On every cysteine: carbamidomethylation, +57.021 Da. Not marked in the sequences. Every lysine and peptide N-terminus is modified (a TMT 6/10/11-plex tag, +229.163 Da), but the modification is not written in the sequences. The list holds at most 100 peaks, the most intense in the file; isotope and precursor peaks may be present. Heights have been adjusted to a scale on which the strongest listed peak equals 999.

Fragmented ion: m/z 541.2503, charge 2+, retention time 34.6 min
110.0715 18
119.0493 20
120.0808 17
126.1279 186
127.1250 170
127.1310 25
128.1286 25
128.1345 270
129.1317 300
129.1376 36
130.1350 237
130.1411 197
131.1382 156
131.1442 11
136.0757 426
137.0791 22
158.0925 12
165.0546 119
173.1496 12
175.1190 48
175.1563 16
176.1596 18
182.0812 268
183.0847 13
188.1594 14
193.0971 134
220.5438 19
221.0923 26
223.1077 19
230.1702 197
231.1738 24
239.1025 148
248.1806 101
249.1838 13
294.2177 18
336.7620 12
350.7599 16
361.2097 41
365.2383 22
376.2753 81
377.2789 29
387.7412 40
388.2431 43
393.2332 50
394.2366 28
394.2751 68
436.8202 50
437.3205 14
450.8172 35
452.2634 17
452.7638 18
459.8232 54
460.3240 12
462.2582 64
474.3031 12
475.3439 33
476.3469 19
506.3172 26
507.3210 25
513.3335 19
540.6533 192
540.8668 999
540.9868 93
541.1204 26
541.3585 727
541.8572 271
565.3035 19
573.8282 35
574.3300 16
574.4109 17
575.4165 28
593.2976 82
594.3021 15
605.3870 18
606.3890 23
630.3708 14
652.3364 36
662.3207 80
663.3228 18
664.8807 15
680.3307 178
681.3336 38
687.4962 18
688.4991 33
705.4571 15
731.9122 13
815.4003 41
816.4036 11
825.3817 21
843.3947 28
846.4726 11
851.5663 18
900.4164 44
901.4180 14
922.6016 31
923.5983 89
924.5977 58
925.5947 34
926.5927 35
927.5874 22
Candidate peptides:
1. MTMSYGY (almost certain)
PTMs: only the fixed ones | Theoretical neutral mass: 1080.4823 Da | Explained intensity: 45% | Bonds covered: 6 of 6 | From protein: Pyruvate:ferredoxin oxidoreductase (nifJ, A0ABX6NC80) | Protein's organism: Oceanidesulfovibrio marinus | Precursor neutral mass: 1080.486 Da | Peptide ends: one end was not made by the enzyme | Stretches of unproven order: none
Peaks accounted for:
126.1279 reporter ion
127.1250 reporter ion
127.1310 reporter ion
128.1286 reporter ion
128.1345 reporter ion
129.1317 reporter ion
129.1376 reporter ion
130.1350 reporter ion
130.1411 reporter ion
131.1382 reporter ion
131.1442 reporter ion
136.0757 imm. Y
137.0791 imm. Y M+1
182.0812 y1
183.0847 y1 M+1
221.0923 y2-H2O
230.1702 tag ion
231.1738 tag ion M+1
239.1025 y2
361.2097 b1
462.2582 b2
565.3035 a3
593.2976 b3
594.3021 b3 M+1
652.3364 a4
662.3207 b4-H2O
663.3228 b4-H2O M+1
680.3307 b4
681.3336 b4 M+1
815.4003 a5
816.4036 a5 M+1
825.3817 b5-H2O
843.3947 b5
900.4164 b6
901.4180 b6 M+1

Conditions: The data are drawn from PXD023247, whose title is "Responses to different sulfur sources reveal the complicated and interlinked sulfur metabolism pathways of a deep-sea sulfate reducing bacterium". Derived from Oceanidesulfovibrio marinus. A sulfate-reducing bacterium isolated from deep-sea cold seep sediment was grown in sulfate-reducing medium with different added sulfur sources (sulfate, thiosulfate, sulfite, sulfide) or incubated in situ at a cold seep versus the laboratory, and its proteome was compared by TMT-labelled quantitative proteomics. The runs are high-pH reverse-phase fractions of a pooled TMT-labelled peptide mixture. Sample conditions: run type: fraction series; strain: CS1; material: cells. The enzyme used for digestion was trypsin. Instrument: Q Exactive Plus (fragmentation by HCD).